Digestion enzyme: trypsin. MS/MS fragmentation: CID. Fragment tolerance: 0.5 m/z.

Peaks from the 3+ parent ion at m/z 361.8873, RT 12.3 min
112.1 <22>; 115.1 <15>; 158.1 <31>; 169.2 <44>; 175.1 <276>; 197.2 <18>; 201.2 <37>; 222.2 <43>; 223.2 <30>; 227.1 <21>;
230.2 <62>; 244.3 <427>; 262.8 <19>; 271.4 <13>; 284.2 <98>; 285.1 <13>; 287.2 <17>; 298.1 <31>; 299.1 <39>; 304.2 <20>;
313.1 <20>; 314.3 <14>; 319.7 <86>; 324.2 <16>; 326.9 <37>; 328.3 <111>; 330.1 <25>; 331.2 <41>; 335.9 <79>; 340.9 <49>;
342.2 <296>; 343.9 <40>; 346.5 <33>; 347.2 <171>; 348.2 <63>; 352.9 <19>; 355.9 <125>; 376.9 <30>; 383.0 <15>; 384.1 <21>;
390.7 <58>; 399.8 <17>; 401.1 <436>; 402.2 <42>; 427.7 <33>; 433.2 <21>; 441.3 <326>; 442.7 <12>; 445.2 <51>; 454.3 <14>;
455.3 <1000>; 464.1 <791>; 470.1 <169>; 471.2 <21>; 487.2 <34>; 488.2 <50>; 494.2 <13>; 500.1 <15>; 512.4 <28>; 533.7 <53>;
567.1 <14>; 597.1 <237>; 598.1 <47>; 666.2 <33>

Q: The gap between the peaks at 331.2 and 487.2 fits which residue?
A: That is a gap of 156.0, so it matches arginine (R) (residue mass 156.1).

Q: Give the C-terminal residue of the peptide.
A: Residue: arginine (R).

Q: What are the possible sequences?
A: (tmt)-TRPVPER (firm)

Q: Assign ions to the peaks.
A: y1 = 175.1 | y3 = 401.1 | y5 = 597.1 | y5²⁺ = 299.1 | b1 = 331.2 | b2 = 487.2 | b2²⁺ = 244.3 | b4²⁺ = 342.2 | b5²⁺ = 390.7 | b6²⁺ = 455.3 | b2-NH3 = 470.1 | prec-H2O³⁺ = 355.9 | y3 13C = 402.2 | b2-NH3 13C = 471.2 | y5 13C = 598.1